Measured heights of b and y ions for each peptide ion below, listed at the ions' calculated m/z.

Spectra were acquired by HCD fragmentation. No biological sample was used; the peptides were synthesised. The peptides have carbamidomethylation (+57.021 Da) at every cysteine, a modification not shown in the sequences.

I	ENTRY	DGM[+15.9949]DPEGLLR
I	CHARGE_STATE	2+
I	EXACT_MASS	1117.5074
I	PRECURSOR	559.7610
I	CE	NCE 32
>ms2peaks
(173.056 : 3.37) <b(2)>
(175.119 : 8.97) <y(1)>
(288.203 : 7.79) <y(2)>
(320.091 : 18.87) <b(3)>
(342.706 : 12.89) <y(6)^2>
(400.219 : 0.92) <y(7)^2>
(401.287 : 2.11) <y(3)>
(435.118 : 7.84) <b(4)>
(458.309 : 16.25) <y(4)>
(473.737 : 2.32) <y(8)^2>
(502.247 : 0.45) <y(9)^2>
(532.171 : 0.39) <b(5)>
(587.351 : 7.64) <y(5)>
(661.213 : 0.53) <b(6)>
(684.404 : 100.00) <y(6)>
(718.235 : 0.31) <b(7)>
(799.431 : 25.78) <y(7)>
(831.319 : 0.59) <b(8)>
(944.403 : 0.19) <b(9)>
(946.466 : 0.80) <y(8)>

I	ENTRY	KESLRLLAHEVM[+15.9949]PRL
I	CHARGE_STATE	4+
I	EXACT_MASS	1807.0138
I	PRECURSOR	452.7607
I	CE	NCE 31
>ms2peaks
(132.102 : 23.13) <y(1)>
(193.132 : 3.66) <y(3)^2>
(266.649 : 8.72) <y(4)^2>
(288.203 : 3.07) <y(2)>
(307.685 : 1.67) <b(5)^2>
(316.183 : 8.96) <y(5)^2>
(350.214 : 12.62) <b(9)^3>
(385.256 : 100.00) <y(3)>
(393.228 : 29.30) <b(10)^3>
(426.251 : 12.29) <b(11)^3>
(456.287 : 25.34) <b(8)^2>
(475.262 : 5.45) <b(12)^3>
(484.753 : 5.87) <y(8)^2>
(488.622 : 2.63) <y(12)^3>
(517.633 : 39.01) <y(13)^3>
(524.817 : 55.71) <b(9)^2>
(532.291 : 75.39) <y(4)>
(541.295 : 5.47) <y(9)^2>
(560.647 : 96.88) <y(14)^3>
(589.338 : 27.64) <b(10)^2>
(597.837 : 4.21) <y(10)^2>
(631.360 : 47.68) <y(5)>
(760.402 : 24.38) <y(6)>
(911.567 : 3.91) <b(8)>
(1048.626 : 2.13) <b(9)>

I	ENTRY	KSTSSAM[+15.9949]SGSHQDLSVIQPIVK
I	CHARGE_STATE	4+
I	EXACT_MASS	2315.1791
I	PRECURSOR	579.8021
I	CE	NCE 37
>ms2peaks
(147.113 : 20.67) <y(1)>
(216.134 : 6.10) <b(2)>
(228.663 : 4.53) <y(4)^2>
(246.181 : 36.96) <y(2)>
(349.234 : 5.01) <y(6)^2>
(355.163 : 3.75) <b(7)^2>
(359.265 : 6.45) <y(3)>
(456.318 : 100.00) <y(4)>
(491.246 : 5.90) <b(5)>
(507.560 : 2.04) <b(15)^3>
(539.235 : 5.14) <b(11)^2>
(562.283 : 23.82) <b(6)>
(584.377 : 18.71) <y(5)>
(603.264 : 11.82) <b(12)^2>
(660.778 : 65.62) <b(13)^2>
(697.461 : 38.50) <y(6)>
(709.319 : 5.27) <b(7)>
(717.320 : 17.30) <b(14)^2>
(760.836 : 19.78) <b(15)^2>
(796.529 : 12.65) <y(7)>
(804.441 : 2.85) <y(15)^2>
(810.370 : 5.42) <b(16)^2>
(883.561 : 9.89) <y(8)>
(940.404 : 3.92) <b(10)>
(1077.463 : 4.12) <b(11)>

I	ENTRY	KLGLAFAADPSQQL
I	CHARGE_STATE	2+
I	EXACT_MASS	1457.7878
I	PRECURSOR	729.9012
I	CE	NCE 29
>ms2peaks
(132.102 : 4.92) <y(1)>
(242.186 : 2.51) <b(2)>
(260.160 : 38.60) <y(2)>
(299.208 : 1.64) <b(3)>
(351.221 : 0.36) <b(7)^2>
(386.739 : 0.31) <b(8)^2>
(388.219 : 6.93) <y(3)>
(412.292 : 10.88) <b(4)>
(444.253 : 3.81) <b(9)^2>
(475.251 : 1.85) <y(4)>
(483.329 : 16.00) <b(5)>
(492.779 : 7.26) <b(10)^2>
(536.295 : 4.96) <b(11)^2>
(572.304 : 36.74) <y(5)>
(600.325 : 7.72) <b(12)^2>
(630.397 : 24.21) <b(6)>
(664.354 : 15.86) <b(13)^2>
(687.331 : 7.66) <y(6)>
(701.434 : 19.34) <b(7)>
(758.368 : 1.98) <y(7)>
(772.472 : 28.10) <b(8)>
(829.405 : 3.35) <y(8)>
(887.499 : 100.00) <b(9)>
(976.473 : 2.30) <y(9)>
(984.551 : 3.09) <b(10)>
(1047.510 : 0.82) <y(10)>
(1071.583 : 27.10) <b(11)>
(1199.642 : 42.75) <b(12)>
(1327.700 : 1.97) <b(13)>

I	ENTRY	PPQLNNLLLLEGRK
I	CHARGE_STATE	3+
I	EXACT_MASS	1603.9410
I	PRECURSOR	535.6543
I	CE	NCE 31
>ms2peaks
(147.113 : 33.06) <y(1)>
(301.685 : 11.13) <y(5)^2>
(358.227 : 26.98) <y(6)^2>
(360.235 : 19.56) <y(3)>
(436.255 : 7.23) <b(4)>
(489.278 : 36.47) <y(4)>
(550.298 : 9.02) <b(5)>
(602.362 : 81.40) <y(5)>
(664.341 : 78.66) <b(6)>
(715.446 : 100.00) <y(6)>
(754.451 : 21.64) <y(13)^2>
(777.425 : 54.88) <b(7)>
(828.530 : 26.98) <y(7)>
(890.509 : 29.08) <b(8)>
(1003.594 : 9.74) <b(9)>

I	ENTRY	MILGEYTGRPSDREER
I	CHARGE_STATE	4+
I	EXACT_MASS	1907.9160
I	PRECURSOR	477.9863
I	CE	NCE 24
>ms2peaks
(175.119 : 0.35) <y(1)>
(245.132 : 7.13) <b(2)>
(295.156 : 0.72) <y(4)^2>
(304.162 : 0.61) <y(2)>
(358.216 : 0.67) <b(3)>
(444.712 : 0.24) <y(7)^2>
(455.888 : 0.96) <y(11)^3>
(498.903 : 0.98) <y(12)^3>
(517.910 : 18.91) <y(13)^3>
(535.928 : 0.11) <b(14)^3>
(551.273 : 0.10) <y(9)^2>
(555.604 : 100.00) <y(14)^3>
(589.305 : 0.08) <y(4)>
(593.299 : 15.87) <y(15)^3>
(601.797 : 0.22) <y(10)^2>
(603.303 : 0.12) <b(11)^2>
(683.329 : 0.35) <y(11)^2>
(747.850 : 0.11) <y(12)^2>
(776.361 : 0.77) <y(13)^2>
(832.903 : 0.19) <y(14)^2>

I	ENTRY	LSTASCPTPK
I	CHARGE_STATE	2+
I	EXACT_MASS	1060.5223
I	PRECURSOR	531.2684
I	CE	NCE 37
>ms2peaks
(147.113 : 8.85) <y(1)>
(201.123 : 31.96) <b(2)>
(244.166 : 100.00) <y(2)>
(301.652 : 1.40) <y(5)^2>
(302.171 : 1.83) <b(3)>
(345.168 : 1.88) <y(6)^2>
(345.213 : 8.96) <y(3)>
(373.208 : 0.55) <b(4)>
(380.687 : 1.41) <y(7)^2>
(431.210 : 0.45) <y(8)^2>
(442.266 : 59.91) <y(4)>
(602.297 : 28.76) <y(5)>
(689.329 : 86.33) <y(6)>
(760.366 : 62.40) <y(7)>
(861.413 : 64.31) <y(8)>
(948.445 : 54.93) <y(9)>